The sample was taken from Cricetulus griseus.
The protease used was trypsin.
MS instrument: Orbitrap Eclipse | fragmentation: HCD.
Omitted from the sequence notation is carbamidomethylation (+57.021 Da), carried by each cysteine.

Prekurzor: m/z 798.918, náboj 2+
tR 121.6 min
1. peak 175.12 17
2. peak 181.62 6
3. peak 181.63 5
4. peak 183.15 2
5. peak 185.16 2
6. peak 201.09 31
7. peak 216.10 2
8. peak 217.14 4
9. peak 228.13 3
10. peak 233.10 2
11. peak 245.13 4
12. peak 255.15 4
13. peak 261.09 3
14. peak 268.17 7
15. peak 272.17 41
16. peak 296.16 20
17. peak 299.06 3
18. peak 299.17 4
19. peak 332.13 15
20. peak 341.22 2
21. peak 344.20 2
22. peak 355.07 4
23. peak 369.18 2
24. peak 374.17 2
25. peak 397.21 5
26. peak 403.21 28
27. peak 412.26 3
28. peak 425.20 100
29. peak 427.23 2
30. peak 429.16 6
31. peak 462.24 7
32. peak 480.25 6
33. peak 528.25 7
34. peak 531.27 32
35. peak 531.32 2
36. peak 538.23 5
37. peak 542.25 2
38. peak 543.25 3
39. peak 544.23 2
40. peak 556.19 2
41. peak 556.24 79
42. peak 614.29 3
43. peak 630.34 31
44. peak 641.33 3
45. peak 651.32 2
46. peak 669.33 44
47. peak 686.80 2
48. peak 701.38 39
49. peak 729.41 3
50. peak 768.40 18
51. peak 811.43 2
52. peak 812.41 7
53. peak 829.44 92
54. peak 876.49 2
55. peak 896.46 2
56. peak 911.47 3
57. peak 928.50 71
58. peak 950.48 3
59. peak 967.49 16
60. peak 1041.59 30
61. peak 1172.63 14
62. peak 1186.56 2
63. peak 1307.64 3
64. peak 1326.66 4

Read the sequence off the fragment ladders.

With m/z 798.918 and charge 2+, the precursor has a neutral mass of 1595.821 Da.

We read the y series from the C-terminus, starting from water plus a proton (19.018):
y1 175.12: +156.10 = R
y2 272.17: +97.05 = P
y3 403.21: +131.04 = M
y4 531.27: +128.06 = Q
y5 630.34: +99.07 = V
y6 701.38: +71.04 = A
y7 829.44: +128.06 = Q
y8 928.50: +99.06 = V
y9 1041.59: +113.09 = L/I
y10 1172.63: +131.04 = M
Interval from the last y ion to the full peptide (MH+): 424.20 = an unresolved gap

The b ladder begins at 1.007 (a proton) and is read from the N-terminus:
b? 296.16: +295.15 = an unresolved gap
b? 425.20: +129.04 = E
b? 556.24: +131.04 = M
b? 669.33: +113.09 = L/I
b? 768.40: +99.07 = V
b? 896.46: +128.06 = Q
b? 967.49: +71.03 = A

Partial sequence: [295.15 Da]EMLVQAVQMPR. L = Leu or Ile.

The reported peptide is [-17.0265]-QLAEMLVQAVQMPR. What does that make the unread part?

[-17.0265]-QLA weighs 295.153, for the gap of 295.15.
Peptide mass: 1595.816 Da (calculated).

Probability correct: 0.99
Ions assigned:
175.12	y_1
201.09	AE internal
217.14	ML-CO internal
228.13	VQ internal
233.10	EM-CO internal
245.13	ML internal
255.15	y_2-NH3
261.09	EM internal
268.17	a_3
272.17	y_2
296.16	b_3
299.17	VQA internal
332.13	AEM internal
341.22	LVQ internal
344.20	MLV internal
374.17	EML internal
397.21	a_4
403.21	y_3
412.26	LVQA internal
425.20	b_4
427.23	QAVQ internal
528.25	a_5
531.27	y_4
538.23	b_5-H2O
556.24	b_5
630.34	y_5
641.33	a_6
651.32	b_6-H2O
669.33	b_6
701.38	y_6
768.40	b_7
812.41	y_7-NH3
829.44	y_7
896.46	b_8
911.47	y_8-NH3
928.50	y_8
967.49	b_9
1041.59	y_9
1172.63	y_10
1307.64	b_12-H2O